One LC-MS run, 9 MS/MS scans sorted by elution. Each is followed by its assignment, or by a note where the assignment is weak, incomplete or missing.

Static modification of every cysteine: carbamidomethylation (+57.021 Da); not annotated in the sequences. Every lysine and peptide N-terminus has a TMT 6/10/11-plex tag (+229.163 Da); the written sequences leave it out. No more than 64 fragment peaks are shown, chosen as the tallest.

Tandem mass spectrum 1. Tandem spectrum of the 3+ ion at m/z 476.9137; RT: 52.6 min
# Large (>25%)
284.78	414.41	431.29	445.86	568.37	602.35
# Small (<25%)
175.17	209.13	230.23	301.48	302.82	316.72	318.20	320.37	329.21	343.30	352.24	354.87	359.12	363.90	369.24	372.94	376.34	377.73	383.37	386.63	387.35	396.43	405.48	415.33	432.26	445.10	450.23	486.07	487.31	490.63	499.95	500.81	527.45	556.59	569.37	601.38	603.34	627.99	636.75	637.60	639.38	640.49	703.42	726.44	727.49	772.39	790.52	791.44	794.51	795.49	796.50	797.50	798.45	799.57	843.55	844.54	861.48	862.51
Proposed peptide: EQDTSAHLE(+14.02)R
How sure: highly likely
PTMs: methylation on E9
Precursor error: -1.0 ppm
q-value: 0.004
Observed mass: 1427.719 Da
Assignments:
175.17	y1
318.20	y2
431.29	y3
568.37	y4
284.78	y4++
639.38	y5
320.37	y5++
726.44	y6
363.90	y6++
414.41	y7++
359.12	b1
487.31	b2
602.35	b3
703.42	b4
790.52	b5
861.48	b6
499.95	b7++
627.99	b9++
772.39	b5-H2O
432.26	y3 M+1
569.37	y4 M+1
603.34	b3 M+1
640.49	y5 M+1
727.49	y6 M+1
791.44	b5 M+1
862.51	b6 M+1

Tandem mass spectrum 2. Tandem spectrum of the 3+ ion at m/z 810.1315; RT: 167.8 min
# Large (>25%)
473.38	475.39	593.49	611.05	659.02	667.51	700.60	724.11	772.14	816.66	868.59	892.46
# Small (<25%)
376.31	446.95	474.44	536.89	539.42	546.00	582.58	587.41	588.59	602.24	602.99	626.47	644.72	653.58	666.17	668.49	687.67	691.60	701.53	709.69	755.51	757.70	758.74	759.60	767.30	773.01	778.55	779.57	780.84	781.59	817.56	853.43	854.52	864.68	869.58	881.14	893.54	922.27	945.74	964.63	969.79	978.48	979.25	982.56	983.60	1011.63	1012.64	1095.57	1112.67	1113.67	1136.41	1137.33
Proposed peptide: VAPEEHPTLLTE(+14.02)APLNPK
How sure: highly likely
PTMs: methylation on E12
Precursor error: -2.2 ppm
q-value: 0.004
Observed mass: 2427.373 Da
Assignments:
376.31	y1
473.38	y2
587.41	y3
868.59	y6
1011.63	y7
1112.67	y8
644.72	y15+++
626.47	b4
755.51	b5
892.46	b6
446.95	b6++
546.00	b8++
659.02	b10++
709.69	b11++
816.66	b13++
978.48	b16++
779.57	y5-H2O
593.49	b9-H2O++
772.14	b12-H2O++
700.60	y4 or b11-H2O++
474.44	y2 M+1
869.58	y6 M+1
893.54	b6 M+1
1012.64	y7 M+1
1113.67	y8 M+1

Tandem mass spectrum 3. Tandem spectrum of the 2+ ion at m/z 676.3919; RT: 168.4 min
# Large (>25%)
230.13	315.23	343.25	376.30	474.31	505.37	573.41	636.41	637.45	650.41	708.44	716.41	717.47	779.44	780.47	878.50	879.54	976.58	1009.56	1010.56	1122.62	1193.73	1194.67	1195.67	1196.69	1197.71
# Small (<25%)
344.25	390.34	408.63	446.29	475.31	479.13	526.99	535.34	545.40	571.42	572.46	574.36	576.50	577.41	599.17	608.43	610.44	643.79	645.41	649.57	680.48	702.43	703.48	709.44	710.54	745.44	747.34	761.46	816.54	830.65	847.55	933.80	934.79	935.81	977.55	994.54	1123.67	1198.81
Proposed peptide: LMVE(+14.02)MEK
How sure: highly likely
PTMs: methylation on E4
Precursor error: +2.6 ppm
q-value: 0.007
Source protein: Creatine kinase M-type (Ckm, P07310)
Residues: 359-365
Species: Mus musculus
Observed mass: 1350.769 Da
Assignments:
376.30	y1
505.37	y2
636.41	y3
779.44	y4
390.34	y4++
878.50	y5
1009.56	y6
343.25	b1
474.31	b2
573.41	b3
716.41	b4
847.55	b5
976.58	b6
761.46	y4-H2O
315.23	a1
446.29	a2
545.40	a3
475.31	b2 M+1
574.36	b3 M+1
637.45	y3 M+1
717.47	b4 M+1
780.47	y4 M+1
879.54	y5 M+1
977.55	b6 M+1
1010.56	y6 M+1

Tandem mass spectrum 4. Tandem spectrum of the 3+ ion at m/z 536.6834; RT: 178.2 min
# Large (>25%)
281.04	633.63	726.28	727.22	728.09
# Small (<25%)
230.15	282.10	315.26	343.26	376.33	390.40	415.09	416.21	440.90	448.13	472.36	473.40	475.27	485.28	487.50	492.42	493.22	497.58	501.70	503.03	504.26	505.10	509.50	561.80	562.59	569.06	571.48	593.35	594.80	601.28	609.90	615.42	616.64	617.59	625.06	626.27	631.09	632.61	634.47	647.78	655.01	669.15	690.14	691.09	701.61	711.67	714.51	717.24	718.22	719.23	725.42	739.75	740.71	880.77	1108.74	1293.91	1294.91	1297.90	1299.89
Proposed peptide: IEE(+14.02)IFKK
How sure: less likely
Observed mass: 1607.028 Da
Assignments:
376.33	y1
880.77	y3
440.90	y3++
497.58	y4++
569.06	y5++
633.63	y6++
343.26	b1
472.36	b2
615.42	b3
315.26	a1

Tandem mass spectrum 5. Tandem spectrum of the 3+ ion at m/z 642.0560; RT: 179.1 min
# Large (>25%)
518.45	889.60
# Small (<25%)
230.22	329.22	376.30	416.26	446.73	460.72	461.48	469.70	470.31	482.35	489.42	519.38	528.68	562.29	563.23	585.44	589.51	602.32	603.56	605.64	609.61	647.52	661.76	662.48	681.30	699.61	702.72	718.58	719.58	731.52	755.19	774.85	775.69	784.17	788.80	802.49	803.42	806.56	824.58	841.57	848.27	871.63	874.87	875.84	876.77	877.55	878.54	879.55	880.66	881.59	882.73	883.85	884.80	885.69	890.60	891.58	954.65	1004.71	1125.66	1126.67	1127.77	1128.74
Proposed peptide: WFKN(+0.98)GTEILK
How sure: almost certain
PTMs: deamidation on N4
Precursor error: +1.2 ppm
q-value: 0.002
Source protein: Titin (Ttn, A2ASS6)
Residues: 14106-14115
Species: Mus musculus
Observed mass: 1923.146 Da
Assignments:
376.30	y1
489.42	y2
602.32	y3
889.60	y6
755.19	y9++
416.26	b1
563.23	b2
518.45	b4++
718.58	b8++
585.44	y3-NH3
890.60	y6 M+1

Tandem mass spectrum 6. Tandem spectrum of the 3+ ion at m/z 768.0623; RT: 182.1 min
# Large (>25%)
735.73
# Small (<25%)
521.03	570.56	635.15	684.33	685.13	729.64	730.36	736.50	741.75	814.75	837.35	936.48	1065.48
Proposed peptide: LVRPLYS(+79.97)VEVMETETAR
How sure: more likely than not
Observed mass: 2301.165 Da
Assignments:
936.48	y8
1065.48	y9
521.03	b7-H3PO4++
635.15	b9-H3PO4++
735.73	prec-H3PO4+++

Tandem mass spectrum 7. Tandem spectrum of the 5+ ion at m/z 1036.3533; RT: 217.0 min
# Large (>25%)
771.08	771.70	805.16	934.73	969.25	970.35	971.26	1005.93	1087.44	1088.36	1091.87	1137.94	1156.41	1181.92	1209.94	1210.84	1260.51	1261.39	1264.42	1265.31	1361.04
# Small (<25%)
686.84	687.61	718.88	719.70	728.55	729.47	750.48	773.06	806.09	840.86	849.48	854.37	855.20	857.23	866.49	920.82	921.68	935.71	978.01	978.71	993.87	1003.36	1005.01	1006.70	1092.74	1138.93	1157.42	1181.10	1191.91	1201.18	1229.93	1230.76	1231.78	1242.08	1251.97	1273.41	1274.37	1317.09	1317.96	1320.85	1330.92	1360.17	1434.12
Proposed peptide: M(+15.99)FIIDKVDGDVCSLNEFSITGSTYAPEGEVLKN(+0.98)DKPVR
How sure: less likely
Competing matches: M(+15.99)FIIDKVDGDVCSLNEFSITGSTYAPEGEVLKNDKPVR isolated at M+1 - less likely; M(+15.99)FIIDKVDGDVCSLN(+0.98)EFSITGSTYAPEGEVLKNDKPVR - less likely
Source protein: Sarcoplasmic/endoplasmic reticulum calcium ATPase 1 (Atp2a1, Q8R429)
Residues: 366-403
Species: Mus musculus
Observed mass: 5176.730 Da
Assignments, assuming the first:
728.55	y4
1181.92	y17++
1260.51	y19++
1317.09	y20++
1361.04	y21++
1434.12	y22++
750.48	b4
718.88	b8++
805.16	b10++
934.73	b12++
978.01	b13++
1091.87	b15++
1156.41	b16++
1273.41	b18++
1320.85	b19-H2O++
729.47	y4 M+1

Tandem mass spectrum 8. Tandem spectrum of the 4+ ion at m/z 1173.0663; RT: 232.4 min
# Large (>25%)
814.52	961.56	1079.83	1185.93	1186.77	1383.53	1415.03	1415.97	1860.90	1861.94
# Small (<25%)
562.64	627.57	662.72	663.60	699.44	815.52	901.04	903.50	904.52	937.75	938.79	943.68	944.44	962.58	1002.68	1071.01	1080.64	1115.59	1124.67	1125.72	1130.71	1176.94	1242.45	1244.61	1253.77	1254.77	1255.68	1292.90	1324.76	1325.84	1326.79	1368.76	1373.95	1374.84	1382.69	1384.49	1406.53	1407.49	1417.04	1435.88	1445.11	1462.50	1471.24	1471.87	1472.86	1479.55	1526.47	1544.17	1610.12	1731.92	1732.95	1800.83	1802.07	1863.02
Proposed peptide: LNEIDFYEAFMEEPM(+15.99)TIPDKPN(+0.98)SEEEIVSFVEEHR
How sure: about even
Competing matches: LNEIDFYEAFMEEPM(+15.99)TIPDKPNSEEEIVSFVEEHR isolated at M+1 - less likely; LNEIDFYEAFMEEP(+15.99)MTIPDKPNSEEEIVSFVEEHR isolated at M+1 - less likely; LNEIDFYEAFM(+15.99)EEPMTIPDKPNSEEEIVSFVEEHR isolated at M+1 - less likely
Source protein: Calsequestrin-1 (Casq1, O09165)
Residues: 226-260
Species: Mus musculus
Observed mass: 4688.236 Da
Assignments, assuming the first:
903.50	y7
1002.68	y8
1115.59	y9
1244.61	y10
1185.93	y18++
1415.03	y22++
1544.17	y24++
1610.12	y25++
1368.76	y32+++
699.44	b4
814.52	b5
961.56	b6
1124.67	b7
1253.77	b8
627.57	b8++
1324.76	b9
1471.87	b10
1731.92	b12
1860.90	b13
1445.11	b20++
1435.88	b20-H2O++
815.52	b5 M+1
904.52	y7 M+1
962.58	b6 M+1
1125.72	b7 M+1
1254.77	b8 M+1
1325.84	b9 M+1
1472.86	b10 M+1
1732.95	b12 M+1
1861.94	b13 M+1

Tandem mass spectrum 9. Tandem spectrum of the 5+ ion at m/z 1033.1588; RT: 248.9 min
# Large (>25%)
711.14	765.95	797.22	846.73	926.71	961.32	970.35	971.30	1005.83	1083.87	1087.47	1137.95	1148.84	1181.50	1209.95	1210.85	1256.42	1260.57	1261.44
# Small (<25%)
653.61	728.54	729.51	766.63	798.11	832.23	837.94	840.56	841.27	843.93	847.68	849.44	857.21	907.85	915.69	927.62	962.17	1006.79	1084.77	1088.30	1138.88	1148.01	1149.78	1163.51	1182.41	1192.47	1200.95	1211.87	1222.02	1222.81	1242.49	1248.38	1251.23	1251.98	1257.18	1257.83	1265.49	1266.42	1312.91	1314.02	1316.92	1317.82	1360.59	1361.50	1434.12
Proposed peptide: MFIIDKVDGDVCSLNEFSITGSTYAPEGEVLKNDKPVR isolated at M+1
How sure: about even
Competing matches: MFIIDKVDGDVCSLNEFSITGSTYAPEGEVLKN(+0.98)DKPVR - less likely; MFIIDKVDGDVCSLN(+0.98)EFSITGSTYAPEGEVLKNDKPVR - less likely
Observed mass: 5160.758 Da (M+1 peak)
Assignments, assuming the first:
728.54	y4
857.21	y11++
1005.83	y14++
1209.95	y18++
1260.57	y19++
1316.92	y20++
1360.59	y21++
1434.12	y22++
849.44	b5
653.61	b7++
711.14	b8++
797.22	b10++
846.73	b11++
926.71	b12++
1083.87	b15++
1148.01	b16++
1265.49	b18++
1251.23	y19-H2O++
970.35	b13++ or y13++
729.51	y4 M+1

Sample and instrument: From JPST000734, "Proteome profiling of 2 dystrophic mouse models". In terms of species, the sample is from Mus musculus. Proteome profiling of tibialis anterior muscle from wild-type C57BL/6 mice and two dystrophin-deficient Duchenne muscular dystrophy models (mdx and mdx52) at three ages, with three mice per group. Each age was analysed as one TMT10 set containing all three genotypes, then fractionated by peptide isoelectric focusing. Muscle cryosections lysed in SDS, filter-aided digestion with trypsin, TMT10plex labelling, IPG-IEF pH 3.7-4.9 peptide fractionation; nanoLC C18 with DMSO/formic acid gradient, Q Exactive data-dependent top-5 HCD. Sample details: strain: C57BL/6 background; material: tibialis anterior muscle; health: mixed: healthy and Duchenne muscular dystrophy models; time: 80 weeks of age; multiplexed genotypes: wild type, mdx, mdx52 (3 mice each). The peptides come from proteins digested with trypsin. MS instrument: Q Exactive | fragmentation: CID. Expect fragment mass errors of up to 0.5 m/z.